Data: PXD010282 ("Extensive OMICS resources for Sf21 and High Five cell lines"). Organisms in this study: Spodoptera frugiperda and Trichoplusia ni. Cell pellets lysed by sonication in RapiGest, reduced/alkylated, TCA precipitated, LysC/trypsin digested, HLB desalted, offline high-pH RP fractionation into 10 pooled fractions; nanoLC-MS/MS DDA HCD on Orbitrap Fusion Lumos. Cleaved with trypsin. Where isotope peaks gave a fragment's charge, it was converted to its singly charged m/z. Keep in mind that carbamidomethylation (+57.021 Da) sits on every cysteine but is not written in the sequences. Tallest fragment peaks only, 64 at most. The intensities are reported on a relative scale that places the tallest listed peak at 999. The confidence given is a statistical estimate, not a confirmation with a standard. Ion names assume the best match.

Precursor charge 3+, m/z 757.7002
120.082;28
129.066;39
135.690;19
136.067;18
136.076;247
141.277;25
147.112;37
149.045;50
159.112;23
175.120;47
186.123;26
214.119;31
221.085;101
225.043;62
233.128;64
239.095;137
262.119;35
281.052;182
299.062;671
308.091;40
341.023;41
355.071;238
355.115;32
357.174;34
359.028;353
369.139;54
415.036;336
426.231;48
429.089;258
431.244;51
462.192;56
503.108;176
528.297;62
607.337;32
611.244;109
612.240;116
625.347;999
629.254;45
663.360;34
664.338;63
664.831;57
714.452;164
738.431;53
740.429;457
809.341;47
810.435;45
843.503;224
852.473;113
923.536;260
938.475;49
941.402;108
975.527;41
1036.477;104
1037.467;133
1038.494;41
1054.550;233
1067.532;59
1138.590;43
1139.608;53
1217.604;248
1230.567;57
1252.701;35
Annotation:
y1 147.11
y3 431.24
y4 528.30
y5 625.35
y6 738.43
y7 852.47
y9 1054.55
y10 1217.60
b5 629.25
b8 941.40
b3-NH3 369.14
b5-H2O 611.24
b7-H2O 809.34
b9-H2O 1036.48
b9-NH3 1037.47
imm(F) 120.08
imm(Y) 136.08
First choice: QQEQDPTNLYMANLPPHFK
Probability correct: 99%
Alternative assignments: -
PTMs: none | Formula: C101H151N27O31S | Theoretical neutral mass: 2270.0790 Da | Matched intensity: 35% | Backbone bonds with an ion: 10 of 18 | Neutral mass: 2270.079 Da | Residues whose order the peaks leave open: Q1-D5, P6-N8, M11-A12, H17-F18